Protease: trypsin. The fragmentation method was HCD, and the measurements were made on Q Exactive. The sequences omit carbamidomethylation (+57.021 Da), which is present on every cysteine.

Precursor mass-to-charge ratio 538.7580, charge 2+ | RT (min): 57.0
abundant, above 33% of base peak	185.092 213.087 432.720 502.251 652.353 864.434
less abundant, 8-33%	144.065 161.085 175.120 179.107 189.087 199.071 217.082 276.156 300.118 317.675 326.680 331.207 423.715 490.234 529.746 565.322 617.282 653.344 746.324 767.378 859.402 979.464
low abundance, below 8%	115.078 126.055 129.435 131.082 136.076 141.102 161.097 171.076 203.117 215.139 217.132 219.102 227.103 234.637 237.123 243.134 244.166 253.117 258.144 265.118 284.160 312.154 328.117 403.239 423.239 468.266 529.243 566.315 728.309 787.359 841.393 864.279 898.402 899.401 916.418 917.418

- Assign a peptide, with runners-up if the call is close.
  * PDPDSPHGVR (prob. 99%)

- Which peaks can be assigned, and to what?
  175.120 y1, 331.207 y3, 468.266 y4, 565.322 y5, 652.353 y6, 326.680 y6++, 767.378 y7, 864.434 y8, 432.720 y8++, 979.464 y9, 490.234 y9++, 213.087 b2, 317.675 y6-H2O++, 423.715 y8-H2O++, 185.092 a2, 300.118 int(PDS)

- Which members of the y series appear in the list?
  y1, y3, y4, y5, y6, y7, y8 and y9.

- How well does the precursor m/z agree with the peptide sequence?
  From the calculated m/z, 538.7596, an error of -3.0 ppm follows.

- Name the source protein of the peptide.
  Lipoxygenase (LOC112292817, A4ZFY7), residues 693 to 702; the same sequence is also encoded elsewhere (other genes: 3).

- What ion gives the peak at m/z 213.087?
  The identity of the m/z 213.087 peak is b2: the first 2 residues (PD), charge 1+.